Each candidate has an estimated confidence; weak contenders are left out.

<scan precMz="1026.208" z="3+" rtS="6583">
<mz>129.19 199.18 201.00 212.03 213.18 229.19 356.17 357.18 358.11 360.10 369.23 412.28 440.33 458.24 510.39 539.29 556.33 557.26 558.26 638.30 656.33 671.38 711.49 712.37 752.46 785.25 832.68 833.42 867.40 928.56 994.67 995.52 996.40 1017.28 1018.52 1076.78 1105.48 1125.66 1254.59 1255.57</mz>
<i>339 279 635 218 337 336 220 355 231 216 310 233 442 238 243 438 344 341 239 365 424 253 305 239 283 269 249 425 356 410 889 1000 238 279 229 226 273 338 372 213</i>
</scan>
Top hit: DLAGTVVLVGVPTPDM[+15.9949]KLEMPLIDFFSR, probable, 90%
Formula: C140H226N32O41S2
Calculated monoisotopic mass: 3075.6025 Da
Share of listed intensity explained: 45%
Source protein: Zinc-dependent alcohol dehydrogenase AdhE2 (adhE2, I7GBX4)
Residues the ladder does not order: D1-L2, A3-G4, L8-V9, V11-L18, P21-I23, F25-R28
Annotated peaks: y8+ at 994.67; a2+ at 201.00; b5-H2O+ at 440.33; b6-H2O+ or y4-NH3+ at 539.29; b7+ at 656.33; y10+ at 1254.59; b7-H2O+ at 638.30; b4+ at 357.18; y4+ at 556.33; y9+ at 1125.66; b2+ at 229.19; y19++ at 1105.48; y5+ at 671.38; b5+ at 458.24; y18++ at 1076.78; y10+ M+1 at 1255.57

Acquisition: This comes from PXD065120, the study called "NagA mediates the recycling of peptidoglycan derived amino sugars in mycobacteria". organism=Mycolicibacterium smegmatis. Peptides were produced with trypsin as the protease. Measured on Orbitrap Fusion. Fragments were measured at unit resolution, so match them within 0.5 m/z.